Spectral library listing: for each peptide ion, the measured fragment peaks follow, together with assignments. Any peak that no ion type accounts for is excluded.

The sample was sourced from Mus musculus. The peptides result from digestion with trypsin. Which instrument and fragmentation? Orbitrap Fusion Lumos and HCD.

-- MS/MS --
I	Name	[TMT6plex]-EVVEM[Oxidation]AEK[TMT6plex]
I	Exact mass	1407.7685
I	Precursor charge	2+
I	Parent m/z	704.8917
230.170; 98 "cleaved tag"
331.218; 37 "a(1)"
359.213; 105 "b(1)"
376.276; 57 "y(1)"
430.286; 42 "a(2)"
458.281; 103 "b(2)"
505.318; 28 "y(2)"
529.355; 45 "a(3)"
557.349; 75 "b(3)"
576.355; 49 "y(3)"
658.397; 41 "a(4)"
659.392; 74 "y(4)-CH4SO"
672.892; 1000 "precursor-CH4SO 2+"
686.392; 92 "b(4)"
695.886; 12 "precursor-H2O 2+"
769.429; 39 "b(5)-CH4SO"
788.435; 78 "y(5)-CH4SO"
840.466; 29 "b(6)-CH4SO"
887.503; 82 "y(6)-CH4SO"
951.501; 10 "y(6)"
969.508; 39 "b(7)-CH4SO"
986.570; 64 "y(7)-CH4SO"
Assignment confidence: 0.99

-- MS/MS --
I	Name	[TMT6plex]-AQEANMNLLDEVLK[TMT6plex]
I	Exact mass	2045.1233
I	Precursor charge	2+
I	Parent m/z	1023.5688
230.170; 1000 "cleaved tag"
273.212; 119 "a(1)"
301.207; 290 "b(1)"
376.276; 839 "y(1)"
429.266; 262 "b(2)"
489.360; 444 "y(2)"
530.314; 184 "a(3)"
558.309; 371 "b(3)"
588.429; 218 "y(3)"
629.346; 290 "b(4)"
699.459; 106 "y(4)-H2O"
715.394; 84 "a(5)"
717.471; 390 "y(4)"
743.388; 449 "b(5)"
832.498; 213 "y(5)"
846.438; 111 "a(6)"
874.429; 216 "b(6)"
945.581; 222 "y(6)"
960.482; 82 "a(7)"
988.472; 575 "b(7)"
1015.059; 250 "precursor-NH3 2+"
1058.668; 149 "y(7)"
1101.557; 326 "b(8)"
1172.709; 161 "y(8)"
1214.638; 159 "b(9)"
1303.757; 109 "y(9)"
1312.644; 156 "b(10)-NH3"
1329.668; 461 "b(10)"
1417.795; 125 "y(10)"
1458.711; 336 "b(11)"
1488.828; 93 "y(11)"
1557.779; 96 "b(12)"
1617.862; 80 "y(12)"
1670.864; 102 "b(13)"
Assignment confidence: 0.99

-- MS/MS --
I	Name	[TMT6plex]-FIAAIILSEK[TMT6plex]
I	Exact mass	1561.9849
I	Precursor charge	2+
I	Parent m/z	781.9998
120.081; 133 "Imm-F"
230.170; 1000 "cleaved tag"
349.244; 253 "a(1)"
376.276; 722 "y(1)"
377.239; 633 "b(1)"
462.328; 196 "a(2)"
490.323; 428 "b(2)"
505.319; 188 "y(2)"
561.360; 612 "b(3)"
592.351; 340 "y(3)"
632.397; 799 "b(4)"
705.435; 437 "y(4)"
717.488; 86 "a(5)"
745.481; 590 "b(5)"
818.519; 472 "y(5)"
858.565; 401 "b(6)"
931.603; 300 "y(6)"
971.649; 165 "b(7)"
1002.640; 215 "y(7)"
1073.676; 427 "y(8)"
1186.761; 166 "y(9)"
Assignment confidence: 0.99

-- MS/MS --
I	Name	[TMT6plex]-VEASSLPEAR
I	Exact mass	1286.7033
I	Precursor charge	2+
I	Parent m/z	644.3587
158.092; 79 "y(1)-NH3"
175.119; 409 "y(1)"
199.108; 60 "int PE-CO"
227.103; 201 "int PE"
229.129; 116 "y(2)-NH3"
230.170; 761 "cleaved tag"
246.156; 1000 "y(2)"
298.140; 97 "int PEA"
301.244; 284 "a(1)"
329.239; 267 "b(1)"
430.286; 86 "a(2)"
455.225; 388 "y(4)-NH3"
458.281; 309 "b(2)"
472.252; 192 "y(4)"
501.323; 59 "a(3)"
529.319; 179 "b(3)"
585.335; 64 "y(5)"
588.356; 34 "a(4)"
598.340; 44 "b(4)-H2O"
616.350; 225 "b(4)"
635.354; 136 "precursor-H2O 2+"
672.368; 76 "y(6)"
675.388; 107 "a(5)"
685.372; 337 "b(5)-H2O"
703.383; 824 "b(5)"
759.400; 171 "y(7)"
788.471; 205 "a(6)"
798.456; 345 "b(6)-H2O"
816.466; 716 "b(6)"
830.437; 415 "y(8)"
941.469; 97 "y(9)-H2O"
959.479; 722 "y(9)"
1014.566; 97 "a(8)"
1042.562; 415 "b(8)"
1113.592; 46 "b(9)"
Assignment confidence: 0.99

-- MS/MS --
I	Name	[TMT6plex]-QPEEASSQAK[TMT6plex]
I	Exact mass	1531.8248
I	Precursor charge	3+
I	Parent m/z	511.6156
147.076; 24 "int SS-CO"
157.060; 44 "int SS-H2O"
159.076; 26 "int AS"
175.071; 32 "int SS"
199.107; 36 "int PE-CO"
200.103; 30 "int QA"
216.098; 57 "int SQ"
227.102; 45 "int PE"
230.170; 254 "cleaved tag"
279.676; 31 "y(3)-NH3 2+"
323.192; 27 "y(4)-NH3 2+"
330.234; 93 "a(1)"
338.135; 55 "int PEE-H2O"
356.145; 66 "int PEE"
358.229; 798 "b(1)"
376.276; 675 "y(1)"
447.313; 1000 "y(2)"
455.282; 34 "b(2)"
556.329; 59 "a(3)"
558.345; 276 "y(3)-NH3"
575.371; 248 "y(3)"
584.324; 512 "b(3)"
644.394; 42 "y(4)-H2O"
645.375; 56 "y(4)-NH3"
662.403; 211 "y(4)"
685.371; 144 "a(4)"
695.353; 22 "b(4)-H2O"
696.343; 22 "b(4)-NH3"
713.367; 886 "b(4)"
731.422; 26 "y(5)-H2O"
732.410; 22 "y(5)-NH3"
749.435; 85 "y(5)"
756.409; 81 "a(5)"
784.404; 412 "b(5)"
843.440; 48 "a(6)"
853.424; 161 "b(6)-H2O"
871.435; 138 "b(6)"
930.479; 26 "a(7)"
940.458; 63 "b(7)-H2O"
958.467; 42 "b(7)"
Assignment confidence: 0.99